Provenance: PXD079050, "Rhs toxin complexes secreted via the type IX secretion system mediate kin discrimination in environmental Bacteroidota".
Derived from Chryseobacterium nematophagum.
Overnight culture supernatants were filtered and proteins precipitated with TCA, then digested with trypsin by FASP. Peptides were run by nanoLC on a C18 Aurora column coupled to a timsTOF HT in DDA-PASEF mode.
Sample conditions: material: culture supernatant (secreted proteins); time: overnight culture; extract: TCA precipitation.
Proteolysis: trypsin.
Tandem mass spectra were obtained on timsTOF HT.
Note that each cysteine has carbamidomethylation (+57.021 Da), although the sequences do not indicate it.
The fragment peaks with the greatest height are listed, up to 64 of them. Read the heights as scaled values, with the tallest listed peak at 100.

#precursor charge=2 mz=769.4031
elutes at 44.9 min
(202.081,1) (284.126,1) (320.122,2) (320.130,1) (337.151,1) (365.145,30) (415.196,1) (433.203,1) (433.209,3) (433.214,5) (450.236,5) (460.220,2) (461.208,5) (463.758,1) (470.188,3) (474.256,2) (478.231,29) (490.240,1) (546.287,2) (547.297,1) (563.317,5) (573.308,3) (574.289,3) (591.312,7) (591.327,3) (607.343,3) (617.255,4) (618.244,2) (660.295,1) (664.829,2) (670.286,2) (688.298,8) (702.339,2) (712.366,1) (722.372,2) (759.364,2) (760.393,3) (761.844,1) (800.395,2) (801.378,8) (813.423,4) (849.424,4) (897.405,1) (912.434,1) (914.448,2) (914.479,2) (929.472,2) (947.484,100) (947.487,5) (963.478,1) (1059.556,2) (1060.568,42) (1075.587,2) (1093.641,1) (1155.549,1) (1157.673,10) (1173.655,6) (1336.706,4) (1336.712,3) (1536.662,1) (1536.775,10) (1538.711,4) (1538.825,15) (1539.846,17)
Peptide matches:
  SNYILPQDEFAIK (prob. 0.99)
PTMs: none
Molecular formula: C71H108N16O22
Theoretical neutral mass: 1536.7824 Da
Precursor mass error: +6.0 ppm
Explained intensity: 66%
Backbone bonds with an ion: 6 of 12
Order taken from the database: S1-N2, P6-Q7, E9-K13
Fragment matches:
202.081	b2
337.151	a3
365.145	b3
450.236	a4
460.220	b4-H2O
461.208	b4-NH3
470.188	int PQDE
478.231	b4
563.317	a5
573.308	b5-H2O
574.289	b5-NH3
591.312	b5
607.343	y5
617.255	int PQDEF
688.298	int PQDEFA
722.372	y6
760.393	prec-H2O++
929.472	y8-H2O
947.484	y8
1060.568	y9
1173.655	y10
1336.712	y11